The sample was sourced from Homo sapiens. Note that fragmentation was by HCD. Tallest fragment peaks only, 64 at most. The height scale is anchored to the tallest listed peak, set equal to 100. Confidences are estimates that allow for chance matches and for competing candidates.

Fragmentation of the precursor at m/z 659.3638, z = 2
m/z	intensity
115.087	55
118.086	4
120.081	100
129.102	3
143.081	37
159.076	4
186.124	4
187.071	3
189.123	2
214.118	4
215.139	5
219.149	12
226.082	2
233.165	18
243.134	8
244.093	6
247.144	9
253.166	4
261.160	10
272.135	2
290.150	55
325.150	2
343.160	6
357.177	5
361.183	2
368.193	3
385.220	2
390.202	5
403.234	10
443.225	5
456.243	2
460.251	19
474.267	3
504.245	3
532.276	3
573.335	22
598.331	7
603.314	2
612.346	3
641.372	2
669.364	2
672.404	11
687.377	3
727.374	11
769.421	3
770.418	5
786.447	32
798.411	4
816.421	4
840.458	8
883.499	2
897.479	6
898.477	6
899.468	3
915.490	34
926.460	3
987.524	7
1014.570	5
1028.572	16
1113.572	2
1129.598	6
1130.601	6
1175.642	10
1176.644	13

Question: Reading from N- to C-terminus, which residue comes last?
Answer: Valine [V].

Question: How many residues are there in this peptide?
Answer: Residues: 11.

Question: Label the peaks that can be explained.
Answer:
118.09	y1 +V
189.12	y2 +A
460.25	y4 +RD
573.34	y5 +I
672.40	y6 +V
786.45	y7 +N
915.49	y8 +E
1028.57	y9 +L
1175.64	y10 +F
143.08	b1 +[Carbamyl]-V
290.15	b2 +F
403.23	b3 +L
532.28	b4 +E
1014.57	b8
1129.60	b9 +D
443.23	y4-NH3
769.42	y7-NH3
897.48	y8-H2O
385.22	b3-H2O
727.37	b6-H2O
840.46	b7-H2O
115.09	a1
159.08	internal DA-CO
186.12	internal NV-CO
187.07	internal DA
214.12	internal NV
215.14	internal LE-CO
226.08	internal EN-H2O
233.17	internal FL-CO
243.13	internal LE
244.09	internal EN
261.16	internal FL
272.14	internal RD
325.15	internal ENV-H2O
343.16	internal ENV
357.18	internal LEN
390.20	internal FLE
456.24	internal LENV
504.25	internal FLEN
120.08	F immonium
898.48	y8-H2O isotope
1130.60	b9 isotope
1176.64	y10 isotope

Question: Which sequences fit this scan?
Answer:
1) [Carbamyl]-VFLENVIRDAV	99%

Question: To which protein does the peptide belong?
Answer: Histone H4 (H4C1, P62805), residues 61 to 71.